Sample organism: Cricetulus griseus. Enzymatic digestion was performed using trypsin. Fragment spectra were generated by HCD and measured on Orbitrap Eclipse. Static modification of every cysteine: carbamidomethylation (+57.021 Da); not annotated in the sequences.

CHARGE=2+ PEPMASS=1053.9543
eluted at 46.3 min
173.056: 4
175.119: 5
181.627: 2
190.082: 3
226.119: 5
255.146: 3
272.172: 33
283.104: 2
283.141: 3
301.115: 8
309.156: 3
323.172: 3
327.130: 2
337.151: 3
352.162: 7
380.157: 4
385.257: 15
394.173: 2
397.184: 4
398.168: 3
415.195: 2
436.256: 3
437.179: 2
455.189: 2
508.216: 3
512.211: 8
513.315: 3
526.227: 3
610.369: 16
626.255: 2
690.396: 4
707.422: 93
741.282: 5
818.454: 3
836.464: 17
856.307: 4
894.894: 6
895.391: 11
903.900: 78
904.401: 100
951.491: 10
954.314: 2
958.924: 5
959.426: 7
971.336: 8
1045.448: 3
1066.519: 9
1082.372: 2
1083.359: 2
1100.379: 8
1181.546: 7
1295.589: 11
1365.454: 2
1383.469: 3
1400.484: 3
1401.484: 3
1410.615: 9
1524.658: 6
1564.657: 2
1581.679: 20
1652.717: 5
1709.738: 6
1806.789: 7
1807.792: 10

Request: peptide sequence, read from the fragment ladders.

Precursor: m/z 1053.9543; charge: 2+; neutral mass: 2105.894 Da.

Reading the y ions from the C-terminus, with water plus a proton (19.018) as the start:
y1 175.119: +156.101 = R
y2 272.172: +97.053 = P
y3 385.257: +113.085 = L/I
y4 513.315: +128.058 = Q
y5 610.369: +97.054 = P
y6 707.422: +97.053 = P
y7 836.464: +129.042 = E
y8 951.491: +115.027 = D
y9 1066.519: +115.028 = D
y10 1181.546: +115.027 = D
y11 1295.589: +114.043 = N
y12 1410.615: +115.026 = D
y13 1524.658: +114.043 = N
y14 1581.679: +57.021 = G
y15 1652.717: +71.038 = A
y16 1709.738: +57.021 = G
y17 1806.789: +97.051 = P
Beyond the last y ion, up to the whole peptide (MH+): 300.11 = a gap, perhaps H + Y, or N + W

Reading the b ions from the N-terminus, with a proton (1.007) as the start:
b2 173.056: +172.049 = a gap, perhaps D + G
b3 301.115: +128.059 = Q
b4 398.168: +97.053 = P
b5 455.189: +57.021 = G
b6 526.227: +71.038 = A
b 1400.484: +874.257 = a gap, not read here

What the steps support is (172.049 Da)QPGAGNDNDDDEPPQLPR; they leave the rest open. Leu and Ile weigh the same, so both are written L.

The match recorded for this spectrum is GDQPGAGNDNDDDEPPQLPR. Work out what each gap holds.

- GD: calculated 172.048, observed 172.049
Its calculated mass is 2105.889 Da, and the precursor gives 2105.894.

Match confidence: 99%
Marked peaks: b2 = 173.056, y1 = 175.119, int QP = 226.119, y2-NH3 = 255.146, y2 = 272.172, b3-H2O = 283.104, int QPG = 283.141, b3 = 301.115, int PPQ = 323.172, b4-H2O = 380.157, y3 = 385.257, int PGAGN = 397.184, b4 = 398.168, int PPQL = 436.256, b5-H2O = 437.179, b5 = 455.189, b6-H2O = 508.216, int PGAGND = 512.211, y4 = 513.315, b6 = 526.227, y5 = 610.369, y6-NH3 = 690.396, y6 = 707.422, y7-H2O = 818.454, y7 = 836.464, y17-H2O^2+ = 894.894, y17-NH3^2+ = 895.391, y17^2+ = 903.900, y17^2+ iso1 = 904.401, y8 = 951.491, y18-H2O^2+ = 958.924, y18-H2O^2+ iso1 = 959.426, parent-NH3^2+ = 1045.448, y9 = 1066.519, y10 = 1181.546, y11 = 1295.589, b14-NH3 = 1383.469, b14 = 1400.484, b14 iso1 = 1401.484, y12 = 1410.615, y13 = 1524.658, y14-NH3 = 1564.657, y14 = 1581.679, y15 = 1652.717, y16 = 1709.738, y17 = 1806.789, y17 iso1 = 1807.792